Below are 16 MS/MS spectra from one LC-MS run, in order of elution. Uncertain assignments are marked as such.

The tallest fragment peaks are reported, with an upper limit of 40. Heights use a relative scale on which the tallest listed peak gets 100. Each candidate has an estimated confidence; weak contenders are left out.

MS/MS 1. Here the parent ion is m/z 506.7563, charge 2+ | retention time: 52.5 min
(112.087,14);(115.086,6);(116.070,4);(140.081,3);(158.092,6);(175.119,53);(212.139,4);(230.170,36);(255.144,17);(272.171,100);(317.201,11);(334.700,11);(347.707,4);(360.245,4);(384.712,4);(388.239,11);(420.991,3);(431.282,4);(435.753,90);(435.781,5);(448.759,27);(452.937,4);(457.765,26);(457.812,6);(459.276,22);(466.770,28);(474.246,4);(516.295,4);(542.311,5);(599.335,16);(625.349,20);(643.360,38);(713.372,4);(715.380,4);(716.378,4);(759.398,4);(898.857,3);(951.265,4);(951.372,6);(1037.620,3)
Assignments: 175.119 is y(1) +R, 272.171 is y(2) +P, 317.201 is b(1) +(+229.16)-S, 388.239 is b(2) +A, 459.276 is b(3) +A, 158.092 is y(1)-NH3, 255.144 is y(2)-NH3, 542.311 is b(4)-H2O, 643.360 is b(5)-H3PO4, 360.245 is a(2), 431.282 is a(3), 457.765 is precursor-H3PO4++, 112.087 is imm R-NH3, 230.170 is cleaved tag
Peptide candidates:
1. (+229.16)-SAATT(+79.97)PR 0.85
2. (+229.16)-SAAT(+79.97)TPR 0.10
Localization is not certain.
Mods: a TMT 6/10/11-plex tag on the N-terminus and phosphorylation on T5
Precursor neutral mass: 1011.498 Da

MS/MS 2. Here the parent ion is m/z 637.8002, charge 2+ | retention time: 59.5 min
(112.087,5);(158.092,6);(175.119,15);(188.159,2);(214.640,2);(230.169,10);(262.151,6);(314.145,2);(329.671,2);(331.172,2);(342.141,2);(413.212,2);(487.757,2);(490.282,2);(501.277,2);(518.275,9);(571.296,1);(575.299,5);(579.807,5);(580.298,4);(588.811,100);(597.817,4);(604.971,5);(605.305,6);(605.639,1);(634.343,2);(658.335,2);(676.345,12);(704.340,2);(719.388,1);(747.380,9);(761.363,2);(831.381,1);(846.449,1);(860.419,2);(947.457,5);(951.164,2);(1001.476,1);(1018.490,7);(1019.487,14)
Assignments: 175.119 is y(1) +R, 262.151 is y(2) +S, 518.275 is b(3) +(+229.16)-SNS, 676.345 is b(5) +AS, 747.380 is b(6) +A, 846.449 is b(7) +V, 158.092 is y(1)-NH3, 331.172 is y(3)-H3PO4, 501.277 is y(5)-H3PO4, 860.419 is y(9)-H3PO4, 658.335 is b(5)-H2O, 490.282 is a(3), 719.388 is a(6), 588.811 is precursor-H3PO4++, 112.087 is imm R-NH3, 230.169 is cleaved tag
Peptide candidates:
1. (+229.16)-SNSASAVS(+79.97)SR 0.90
2. (+229.16)-SNSASAVSS(+79.97)R 0.10
Localization is not certain.
Mods: a TMT 6/10/11-plex tag on the N-terminus and phosphorylation on S8
Organism: Chlamydomonas reinhardtii
Precursor neutral mass: 1273.586 Da

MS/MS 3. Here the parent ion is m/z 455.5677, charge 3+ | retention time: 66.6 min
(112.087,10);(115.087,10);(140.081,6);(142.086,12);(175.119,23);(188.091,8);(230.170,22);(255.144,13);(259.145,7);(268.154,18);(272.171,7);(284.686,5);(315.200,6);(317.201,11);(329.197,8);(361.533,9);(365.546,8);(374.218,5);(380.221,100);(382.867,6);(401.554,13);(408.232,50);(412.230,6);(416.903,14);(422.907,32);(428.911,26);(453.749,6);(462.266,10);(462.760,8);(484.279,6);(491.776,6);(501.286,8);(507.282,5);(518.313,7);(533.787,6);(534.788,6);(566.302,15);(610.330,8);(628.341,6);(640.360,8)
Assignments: 175.119 is y(1) +R, 272.171 is y(2) +P, 317.201 is b(1) +(+229.16)-S, 501.286 is b(3) +PS, 329.197 is b(4)++ +R, 255.144 is y(2)-NH3, 412.230 is y(4)-H3PO4, 610.330 is y(6)-H3PO4, 640.360 is b(4)-NH3, 462.760 is b(7)-H3PO4++, 422.907 is precursor-H3PO4+++, 112.087 is imm R-NH3, 230.170 is cleaved tag
Peptide candidates:
1. (+229.16)-SPSRPTS(+79.97)APR 0.90
2. (+229.16)-SPSRPT(+79.97)SAPR 0.10
Localization is not certain.
Mods: a TMT 6/10/11-plex tag on the N-terminus and phosphorylation on S7
Organism: Chlamydomonas reinhardtii
Precursor neutral mass: 1363.681 Da

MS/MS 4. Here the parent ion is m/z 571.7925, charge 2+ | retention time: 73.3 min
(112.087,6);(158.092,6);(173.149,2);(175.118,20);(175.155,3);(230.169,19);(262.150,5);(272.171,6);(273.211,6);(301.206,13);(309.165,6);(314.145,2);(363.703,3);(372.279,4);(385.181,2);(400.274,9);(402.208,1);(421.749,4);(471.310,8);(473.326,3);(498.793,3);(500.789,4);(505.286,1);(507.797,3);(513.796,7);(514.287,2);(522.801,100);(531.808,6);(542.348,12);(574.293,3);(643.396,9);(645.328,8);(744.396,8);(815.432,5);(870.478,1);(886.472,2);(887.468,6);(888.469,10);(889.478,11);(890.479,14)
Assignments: 175.118 is y(1) +R, 262.150 is y(2) +S, 301.206 is b(1) +(+229.16)-A, 400.274 is b(2) +V, 471.310 is b(3) +A, 542.348 is b(4) +A, 643.396 is b(5) +T, 158.092 is y(1)-NH3, 402.208 is y(4)-H3PO4, 574.293 is y(6)-H3PO4, 645.328 is y(7)-H3PO4, 744.396 is y(8)-H3PO4, 870.478 is b(8)-H3PO4, 273.211 is a(1), 372.279 is a(2), 522.801 is precursor-H3PO4++, 112.087 is imm R-NH3, 230.169 is cleaved tag
Peptide candidates:
1. (+229.16)-AVAATAS(+79.97)SR 0.90
2. (+229.16)-AVAATASS(+79.97)R 0.10
Localization is not certain.
Mods: a TMT 6/10/11-plex tag on the N-terminus and phosphorylation on S7
Organism: Chlamydomonas reinhardtii
Precursor neutral mass: 1141.570 Da

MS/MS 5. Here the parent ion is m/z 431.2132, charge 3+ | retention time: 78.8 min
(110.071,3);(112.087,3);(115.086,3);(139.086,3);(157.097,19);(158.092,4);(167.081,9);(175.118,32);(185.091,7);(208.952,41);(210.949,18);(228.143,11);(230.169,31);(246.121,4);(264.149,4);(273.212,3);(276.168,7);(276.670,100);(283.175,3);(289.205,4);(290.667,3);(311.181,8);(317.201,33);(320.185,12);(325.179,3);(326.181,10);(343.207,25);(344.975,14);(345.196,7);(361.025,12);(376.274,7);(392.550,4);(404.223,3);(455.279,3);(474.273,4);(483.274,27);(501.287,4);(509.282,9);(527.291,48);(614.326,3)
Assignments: 175.118 is y(1) +R, 343.207 is y(3) +PA, 527.291 is y(5) +PS, 264.149 is y(5)++, 614.326 is y(6) +S, 317.201 is b(1) +(+229.16)-S, 158.092 is y(1)-NH3, 228.143 is y(2)-H2O, 326.181 is y(3)-NH3, 509.282 is y(5)-H2O, 483.274 is b(3)-H3PO4, 289.205 is a(1), 112.087 is imm R-NH3, 230.169 is cleaved tag
Peptide candidates:
1. (+229.16)-SPS(+79.97)PSPSPAR 0.55
2. (+229.16)-SPSPS(+79.97)PSPAR 0.45
Localization is not certain.
Organism: Chlamydomonas reinhardtii
Precursor neutral mass: 1290.618 Da

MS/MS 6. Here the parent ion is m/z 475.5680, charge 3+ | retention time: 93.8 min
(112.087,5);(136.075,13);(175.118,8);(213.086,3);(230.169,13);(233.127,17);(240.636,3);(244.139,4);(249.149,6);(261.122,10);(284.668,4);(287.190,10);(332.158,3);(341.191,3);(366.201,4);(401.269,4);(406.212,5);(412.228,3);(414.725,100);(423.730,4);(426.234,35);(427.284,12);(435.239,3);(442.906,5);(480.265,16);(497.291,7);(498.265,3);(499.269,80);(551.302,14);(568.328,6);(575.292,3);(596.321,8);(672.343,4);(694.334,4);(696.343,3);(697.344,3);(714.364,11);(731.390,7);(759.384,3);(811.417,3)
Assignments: 175.118 is y(1) +R, 287.190 is b(1) +(+229.16)-G, 499.269 is b(3) +PD, 596.321 is b(4) +P, 759.384 is b(5) +Y, 244.139 is y(2)-H3PO4, 497.291 is y(4)-H3PO4, 249.149 is y(4)-H3PO4++, 568.328 is y(5)-H3PO4, 284.668 is y(5)-H3PO4++, 731.390 is y(6)-H3PO4, 366.201 is y(6)-H3PO4++, 414.725 is y(7)-H3PO4++, 442.906 is precursor-H3PO4+++, 213.086 is internal PD, 233.127 is internal PY-CO, 261.122 is internal PY, 332.158 is internal PYA, 112.087 is imm R-NH3, 136.075 is imm Y, 230.169 is cleaved tag
Peptide candidates:
1. (+229.16)-GPDPYAPRS(+79.97)R 0.99
Mods: a TMT 6/10/11-plex tag on the N-terminus and phosphorylation on S9
Organism: Chlamydomonas reinhardtii
Precursor neutral mass: 1423.682 Da

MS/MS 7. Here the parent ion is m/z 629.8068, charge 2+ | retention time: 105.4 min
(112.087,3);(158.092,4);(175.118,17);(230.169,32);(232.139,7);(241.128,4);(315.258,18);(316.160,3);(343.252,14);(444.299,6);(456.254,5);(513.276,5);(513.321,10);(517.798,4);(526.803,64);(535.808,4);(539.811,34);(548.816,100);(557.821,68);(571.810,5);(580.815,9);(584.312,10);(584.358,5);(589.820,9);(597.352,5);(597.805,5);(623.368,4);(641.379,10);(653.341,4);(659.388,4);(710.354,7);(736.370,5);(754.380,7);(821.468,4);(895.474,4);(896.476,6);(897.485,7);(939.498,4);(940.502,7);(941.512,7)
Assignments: 175.118 is y(1) +R, 343.252 is b(1) +(+229.16)-I, 444.299 is b(2) +T, 158.092 is y(1)-NH3, 456.254 is y(4)-CH4SO, 513.276 is y(5)-CH4SO, 584.312 is y(6)-CH4SO, 513.321 is b(3)-H3PO4, 584.358 is b(4)-H3PO4, 641.379 is b(5)-H3PO4, 315.258 is a(1), 580.815 is precursor-H3PO4++, 597.805 is precursor-CH4SO++, 112.087 is imm R-NH3, 230.169 is cleaved tag
Peptide candidates:
1. (+229.16)-ITS(+79.97)AGPTM(+15.99)R 0.90
2. (+229.16)-ITSAGPT(+79.97)M(+15.99)R 0.05
Localization is not certain.
Mods: a TMT 6/10/11-plex tag on the N-terminus, phosphorylation on S3 and oxidation on M8
Organism: Chlamydomonas reinhardtii
Precursor neutral mass: 1257.599 Da

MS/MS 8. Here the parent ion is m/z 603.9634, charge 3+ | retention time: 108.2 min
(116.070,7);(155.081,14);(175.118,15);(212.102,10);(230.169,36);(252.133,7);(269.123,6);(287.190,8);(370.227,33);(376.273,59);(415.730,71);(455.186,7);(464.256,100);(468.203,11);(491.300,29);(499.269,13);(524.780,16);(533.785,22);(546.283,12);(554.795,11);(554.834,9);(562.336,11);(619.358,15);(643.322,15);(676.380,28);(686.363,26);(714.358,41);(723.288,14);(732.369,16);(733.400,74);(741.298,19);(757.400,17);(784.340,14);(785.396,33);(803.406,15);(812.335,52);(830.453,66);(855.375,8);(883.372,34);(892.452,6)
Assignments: 376.273 is y(1) +K(+229.16), 491.300 is y(2) +D, 562.336 is y(3) +A, 619.358 is y(4) +G, 676.380 is y(5) +G, 733.400 is y(6) +G, 830.453 is y(7) +P, 415.730 is y(7)++, 464.256 is y(8)++ +P, 287.190 is b(1) +(+229.16)-G, 468.203 is b(2) +T(+79.97), 741.298 is b(5) +ESG, 812.335 is b(6) +A, 883.372 is b(7) +A, 554.795 is y(11)-H2O++, 370.227 is b(2)-H3PO4, 499.269 is b(3)-H3PO4, 643.322 is b(5)-H3PO4, 723.288 is b(5)-H2O, 714.358 is b(6)-H3PO4, 785.396 is b(7)-H3PO4, 784.340 is a(6), 855.375 is a(7), 155.081 is internal PG, 212.102 is internal PGG, 252.133 is internal PPG, 269.123 is internal PGGG, 455.186 is internal PGGGAD, 230.169 is cleaved tag
Peptide candidates:
1. (+229.16)-GT(+79.97)ESGAAPPGGGADK(+229.16) 0.99
Mods: a TMT 6/10/11-plex tag on the N-terminus, phosphorylation on T2 and a TMT 6/10/11-plex tag on K15
Organism: Chlamydomonas reinhardtii
Precursor neutral mass: 1808.868 Da

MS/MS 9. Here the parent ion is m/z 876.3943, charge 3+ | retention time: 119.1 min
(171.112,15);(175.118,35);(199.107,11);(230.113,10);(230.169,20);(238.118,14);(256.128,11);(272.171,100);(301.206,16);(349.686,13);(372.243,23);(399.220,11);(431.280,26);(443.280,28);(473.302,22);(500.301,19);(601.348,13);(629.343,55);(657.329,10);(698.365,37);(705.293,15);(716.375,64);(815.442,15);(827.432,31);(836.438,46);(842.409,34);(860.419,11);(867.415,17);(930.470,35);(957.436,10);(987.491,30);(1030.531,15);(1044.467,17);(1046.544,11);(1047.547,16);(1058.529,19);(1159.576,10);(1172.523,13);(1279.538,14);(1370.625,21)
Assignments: 175.118 is y(1) +R, 272.171 is y(2) +P, 301.206 is b(1) +(+229.16)-A, 372.243 is b(2) +A, 443.280 is b(3) +A, 500.301 is b(4) +G, 629.343 is b(5) +E, 716.375 is b(6) +S, 815.442 is b(7) +V, 930.470 is b(8) +D, 987.491 is b(9) +G, 1058.529 is b(10) +A, 1159.576 is b(11) +T, 657.329 is y(6)-H3PO4, 842.409 is y(9)-H3PO4, 957.436 is y(10)-H3PO4, 1044.467 is y(11)-H3PO4, 1172.523 is y(13)-H3PO4, 1370.625 is y(15)-H3PO4, 698.365 is b(6)-H2O, 601.348 is a(5), 1030.531 is a(10), 171.112 is internal TP-CO, 199.107 is internal TP, 230.113 is internal GAT, 238.118 is internal PTG-H2O, 256.128 is internal PTG, 230.169 is cleaved tag
Peptide candidates:
1. (+229.16)-AAAGESVDGATPTGASDGGASSQT(+79.97)PR 0.70
2. (+229.16)-AAAGESVDGATPTGASDGGAS(+79.97)SQTPR 0.15
3. (+229.16)-AAAGESVDGATPTGASDGGASS(+79.97)QTPR 0.15
Localization is not certain.
Organism: Chlamydomonas reinhardtii
Precursor neutral mass: 2626.161 Da

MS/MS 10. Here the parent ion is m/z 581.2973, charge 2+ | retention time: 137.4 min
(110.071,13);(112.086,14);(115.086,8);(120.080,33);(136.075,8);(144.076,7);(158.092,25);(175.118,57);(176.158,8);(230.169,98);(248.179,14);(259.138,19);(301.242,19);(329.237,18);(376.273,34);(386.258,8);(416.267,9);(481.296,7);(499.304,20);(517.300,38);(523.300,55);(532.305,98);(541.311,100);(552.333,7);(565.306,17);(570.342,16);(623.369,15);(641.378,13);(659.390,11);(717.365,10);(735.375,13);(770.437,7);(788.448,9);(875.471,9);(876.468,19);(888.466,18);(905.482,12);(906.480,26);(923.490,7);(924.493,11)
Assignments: 175.118 is y(1) +R, 565.306 is y(5), 329.237 is b(1) +(+229.16)-V, 416.267 is b(2) +S, 158.092 is y(1)-NH3, 259.138 is y(2)-NH3, 735.375 is y(7)-H3PO4, 499.304 is b(3)-H3PO4, 570.342 is b(4)-H3PO4, 641.378 is b(5)-H3PO4, 788.448 is b(6)-H3PO4, 301.242 is a(1), 532.305 is precursor-H3PO4++, 112.086 is imm R-NH3, 120.080 is imm F, 230.169 is cleaved tag
Peptide candidates:
1. (+229.16)-VST(+79.97)AAFTR 0.95
Mods: a TMT 6/10/11-plex tag on the N-terminus and phosphorylation on T3
Organism: Chlamydomonas reinhardtii
Precursor neutral mass: 1160.580 Da

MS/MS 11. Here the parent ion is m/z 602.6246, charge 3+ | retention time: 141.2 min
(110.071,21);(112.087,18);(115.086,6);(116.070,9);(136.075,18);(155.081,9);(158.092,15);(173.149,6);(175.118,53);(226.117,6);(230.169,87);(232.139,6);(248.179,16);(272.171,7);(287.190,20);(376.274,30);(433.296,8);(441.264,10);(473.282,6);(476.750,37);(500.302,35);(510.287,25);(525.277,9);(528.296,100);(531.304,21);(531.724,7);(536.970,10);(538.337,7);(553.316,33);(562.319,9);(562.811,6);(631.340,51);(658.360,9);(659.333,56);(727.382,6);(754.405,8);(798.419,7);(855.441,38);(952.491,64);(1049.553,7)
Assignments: 175.118 is y(1) +R, 232.139 is y(2) +G, 473.282 is y(4) +LQ, 658.360 is y(6) +GQ, 287.190 is b(1) +(+229.16)-G, 441.264 is b(3) +PG, 528.296 is b(4) +S, 659.333 is b(5) +M, 158.092 is y(1)-NH3, 727.382 is y(7)-H3PO4, 798.419 is y(8)-H3PO4, 855.441 is y(9)-H3PO4, 952.491 is y(10)-H3PO4, 476.750 is y(10)-H3PO4++, 1049.553 is y(11)-H3PO4, 525.277 is y(11)-H3PO4++, 510.287 is b(4)-H2O, 500.302 is a(4), 631.340 is a(5), 155.081 is internal PG, 226.117 is internal PGA, 112.087 is imm R-NH3, 230.169 is cleaved tag
Peptide candidates:
1. (+229.16)-GPGSMPPGAS(+79.97)GQLQGR 0.99
Mods: a TMT 6/10/11-plex tag on the N-terminus and phosphorylation on S10
Organism: Chlamydomonas reinhardtii
Precursor neutral mass: 1804.852 Da

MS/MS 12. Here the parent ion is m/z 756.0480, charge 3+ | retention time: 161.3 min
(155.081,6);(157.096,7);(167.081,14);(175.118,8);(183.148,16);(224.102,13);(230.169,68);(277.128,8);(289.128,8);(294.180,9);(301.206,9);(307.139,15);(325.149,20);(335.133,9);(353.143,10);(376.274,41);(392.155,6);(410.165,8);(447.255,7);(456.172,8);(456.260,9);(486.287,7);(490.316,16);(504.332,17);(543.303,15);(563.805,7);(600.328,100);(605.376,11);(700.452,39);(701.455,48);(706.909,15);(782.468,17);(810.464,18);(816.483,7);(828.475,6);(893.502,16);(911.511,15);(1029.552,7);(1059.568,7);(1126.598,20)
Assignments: 376.274 is y(1) +K(+229.16), 504.332 is y(2) +Q, 605.376 is y(3) +T, 301.206 is b(1) +(+229.16)-A, 486.287 is b(4) +AGG, 543.303 is b(5) +G, 600.328 is b(6) +G, 810.464 is b(8) +PI, 911.511 is b(9) +T, 828.475 is y(6)-H3PO4, 1029.552 is y(9)-H3PO4, 1126.598 is y(10)-H3PO4, 563.805 is y(10)-H3PO4++, 893.502 is b(9)-H2O, 782.468 is a(8), 155.081 is internal GP, 230.169 is cleaved tag
Peptide candidates:
1. (+229.16)-AAGGGGPITMPSGGGS(+79.97)PTQK(+229.16) 0.85
2. (+229.16)-AAGGGGPITMPSGGGSPT(+79.97)QK(+229.16) 0.05
3. (+229.16)-AAGGGGPITMPS(+79.97)GGGSPTQK(+229.16) 0.05
Localization is not certain.
Mods: a TMT 6/10/11-plex tag on the N-terminus, phosphorylation on S16 and a TMT 6/10/11-plex tag on K20
Organism: Chlamydomonas reinhardtii
Precursor neutral mass: 2265.122 Da

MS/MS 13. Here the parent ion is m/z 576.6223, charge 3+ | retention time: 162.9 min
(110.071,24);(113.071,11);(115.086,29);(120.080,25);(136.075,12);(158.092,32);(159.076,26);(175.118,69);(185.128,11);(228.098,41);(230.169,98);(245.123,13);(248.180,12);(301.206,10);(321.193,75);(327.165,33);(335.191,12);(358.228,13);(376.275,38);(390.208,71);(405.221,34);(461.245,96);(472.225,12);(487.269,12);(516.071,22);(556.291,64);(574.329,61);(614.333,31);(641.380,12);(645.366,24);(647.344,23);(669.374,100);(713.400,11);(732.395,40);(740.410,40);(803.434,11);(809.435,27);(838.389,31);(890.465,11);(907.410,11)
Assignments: 175.118 is y(1) +R, 390.208 is y(4) +GAS, 461.245 is y(5) +A, 574.329 is y(6) +L, 645.366 is y(7) +A, 732.395 is y(8) +S, 803.434 is y(9) +A, 890.465 is y(10) +S, 358.228 is b(1) +(+229.16)-Q, 487.269 is b(2) +E, 838.389 is b(5) +S(+79.97)LA, 158.092 is y(1)-NH3, 245.123 is y(2)-NH3, 556.291 is b(3)-H3PO4, 669.374 is b(4)-H3PO4, 740.410 is b(5)-H3PO4, 907.410 is b(6)-H2O, 159.076 is internal AS, 185.128 is internal LA, 230.169 is cleaved tag
Peptide candidates:
1. (+229.16)-QES(+79.97)LASASALAGASR 0.99
Mods: a TMT 6/10/11-plex tag on the N-terminus and phosphorylation on S3
Organism: Chlamydomonas reinhardtii
Precursor neutral mass: 1726.845 Da

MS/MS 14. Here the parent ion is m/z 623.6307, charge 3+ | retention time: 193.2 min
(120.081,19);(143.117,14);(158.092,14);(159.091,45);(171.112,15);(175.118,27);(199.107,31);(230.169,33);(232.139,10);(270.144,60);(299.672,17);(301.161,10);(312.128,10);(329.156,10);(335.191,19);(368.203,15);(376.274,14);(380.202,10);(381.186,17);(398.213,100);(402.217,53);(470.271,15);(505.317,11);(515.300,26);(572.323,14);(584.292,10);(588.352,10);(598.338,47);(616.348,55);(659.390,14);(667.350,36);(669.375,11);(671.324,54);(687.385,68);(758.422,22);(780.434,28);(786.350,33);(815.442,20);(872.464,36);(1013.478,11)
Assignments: 175.118 is y(1) +R, 232.139 is y(2) +G, 402.217 is b(2) +(+229.16)-GD, 515.300 is b(3) +L, 616.348 is b(4) +T, 687.385 is b(5) +A, 758.422 is b(6) +A, 815.442 is b(7) +G, 872.464 is b(8) +G, 158.092 is y(1)-NH3, 301.161 is y(3)-H3PO4, 398.213 is y(4)-H3PO4, 584.292 is y(5)-H3PO4, 671.324 is y(6)-H3PO4, 786.350 is y(7)-H3PO4, 1013.478 is y(10)-H3PO4, 598.338 is b(4)-H2O, 669.375 is b(5)-H2O, 588.352 is a(4), 659.390 is a(5), 143.117 is internal GL-CO, 171.112 is internal GL, 159.091 is imm W, 230.169 is cleaved tag
Peptide candidates:
1. (+229.16)-GDLTAAGGLDSWPS(+79.97)GR 0.99
Mods: a TMT 6/10/11-plex tag on the N-terminus and phosphorylation on S14
Organism: Chlamydomonas reinhardtii
Precursor neutral mass: 1867.870 Da

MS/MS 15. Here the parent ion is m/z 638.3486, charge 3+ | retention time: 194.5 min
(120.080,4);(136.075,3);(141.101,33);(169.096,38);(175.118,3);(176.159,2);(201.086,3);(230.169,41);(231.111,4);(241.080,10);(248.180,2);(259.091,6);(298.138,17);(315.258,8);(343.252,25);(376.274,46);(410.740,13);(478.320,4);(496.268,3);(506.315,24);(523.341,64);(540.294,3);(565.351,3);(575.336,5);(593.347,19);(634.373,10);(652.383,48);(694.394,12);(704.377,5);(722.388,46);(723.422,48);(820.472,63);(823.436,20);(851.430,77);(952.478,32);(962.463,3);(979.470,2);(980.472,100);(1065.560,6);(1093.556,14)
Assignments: 376.274 is y(1) +K(+229.16), 523.341 is y(2) +F, 652.383 is y(3) +E, 723.422 is y(4) +A, 820.472 is y(5) +P, 410.740 is y(5)++, 343.252 is b(1) +(+229.16)-L, 506.315 is b(2) +Y, 593.347 is b(3) +S, 722.388 is b(4) +E, 851.430 is b(5) +E, 980.472 is b(6) +E, 1093.556 is b(7) +L, 634.373 is y(3)-H2O, 575.336 is b(3)-H2O, 704.377 is b(4)-H2O, 962.463 is b(6)-H2O, 315.258 is a(1), 478.320 is a(2), 565.351 is a(3), 694.394 is a(4), 823.436 is a(5), 952.478 is a(6), 1065.560 is a(7), 141.101 is internal PA-CO, 169.096 is internal PA, 201.086 is internal AE, 241.080 is internal EE-H2O, 259.091 is internal EE, 298.138 is internal PAE, 120.080 is imm F, 136.075 is imm Y, 230.169 is cleaved tag
Peptide candidates:
1. (+229.16)-LYSEEELPAEFK(+229.16) 0.99
Mods: a TMT 6/10/11-plex tag on the N-terminus and a TMT 6/10/11-plex tag on K12
Organism: Chlamydomonas reinhardtii
Precursor neutral mass: 1912.024 Da

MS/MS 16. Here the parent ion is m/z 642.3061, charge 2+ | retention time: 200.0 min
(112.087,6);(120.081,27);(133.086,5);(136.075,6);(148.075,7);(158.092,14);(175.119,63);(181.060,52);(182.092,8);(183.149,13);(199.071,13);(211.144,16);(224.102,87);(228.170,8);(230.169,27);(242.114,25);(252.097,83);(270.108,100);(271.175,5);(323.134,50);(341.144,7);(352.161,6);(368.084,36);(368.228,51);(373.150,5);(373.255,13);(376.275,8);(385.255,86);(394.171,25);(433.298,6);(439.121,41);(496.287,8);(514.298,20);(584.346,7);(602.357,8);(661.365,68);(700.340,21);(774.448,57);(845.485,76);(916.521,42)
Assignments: 175.119 is y(1) +R, 385.255 is y(3) +PL, 514.298 is y(4) +E, 661.365 is y(5) +F, 774.448 is y(6) +L, 845.485 is y(7) +A, 916.521 is y(8) +A, 368.084 is b(3) +(+42.01)-SS(+79.97)A, 439.121 is b(4) +A, 158.092 is y(1)-NH3, 271.175 is y(2)-NH3, 368.228 is y(3)-NH3, 496.287 is y(4)-H2O, 199.071 is b(2)-H3PO4, 270.108 is b(3)-H3PO4, 341.144 is b(4)-H3PO4, 183.149 is internal PL-CO, 211.144 is internal PL, 112.087 is imm R-NH3, 120.081 is imm F
Peptide candidates:
1. (+42.01)-SS(+79.97)AAALFEPLR 0.85
2. (+42.01)-S(+79.97)SAAALFEPLR 0.10
Localization is not certain.
Mods: acetylation on the N-terminus and phosphorylation on S2
Precursor neutral mass: 1282.598 Da

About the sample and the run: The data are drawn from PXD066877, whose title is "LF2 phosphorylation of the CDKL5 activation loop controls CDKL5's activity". This sample is of Chlamydomonas reinhardtii origin. Sample conditions: method: TMT 6-plex, Q Exactive Plus. Protease for the digest: trypsin. Method used for fragmentation: HCD.